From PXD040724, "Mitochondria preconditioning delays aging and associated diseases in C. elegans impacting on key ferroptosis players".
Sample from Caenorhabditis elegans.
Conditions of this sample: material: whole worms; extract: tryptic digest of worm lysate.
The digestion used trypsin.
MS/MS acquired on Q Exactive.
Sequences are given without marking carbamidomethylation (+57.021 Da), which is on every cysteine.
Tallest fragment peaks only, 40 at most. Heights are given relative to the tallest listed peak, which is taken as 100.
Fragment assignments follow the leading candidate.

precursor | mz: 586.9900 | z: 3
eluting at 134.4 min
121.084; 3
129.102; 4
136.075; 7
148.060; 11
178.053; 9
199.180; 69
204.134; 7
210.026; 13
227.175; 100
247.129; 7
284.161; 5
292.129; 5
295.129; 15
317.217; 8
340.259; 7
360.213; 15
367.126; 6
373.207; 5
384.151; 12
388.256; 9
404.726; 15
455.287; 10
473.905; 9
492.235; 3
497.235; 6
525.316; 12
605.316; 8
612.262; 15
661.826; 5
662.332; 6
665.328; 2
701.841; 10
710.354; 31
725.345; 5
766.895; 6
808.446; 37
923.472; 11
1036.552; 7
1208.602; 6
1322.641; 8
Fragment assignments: y2 +GK (204.134); y3 +L (317.217); y4 +A (388.256); y5 +H (525.316); y7 +PW (808.446); y7^2 (404.726); y8 +D (923.472); y9 +I (1036.552); y11 +GD (1208.602); y12 +N (1322.641); y12^2 (661.826); y13^2 +P (710.354); y13^3 (473.905); y14^2 +L (766.895); b2 +IL (227.175); b3 +L (340.259); y1-H2O (129.102); y13-NH3^2 (701.841); a2 (199.180); int. PNGD (384.151); int. PWHA (492.235); int. PNGDI (497.235); int. PWHAL (605.316); int. PNGDID (612.262); y12^2+i (662.332)
Candidates, best first:
1. ILLPNGDIDPWHALGK, confident, 99%
Modified residues: none
Chemical formula: C82H127N21O22
Share of listed intensity explained: 78%
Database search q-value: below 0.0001
Protein: Putative serine protease K12H4.7 (K12H4.7, P34528)
Residues: 444-459
Taxon: Caenorhabditis elegans
Measured neutral mass: 1757.948 Da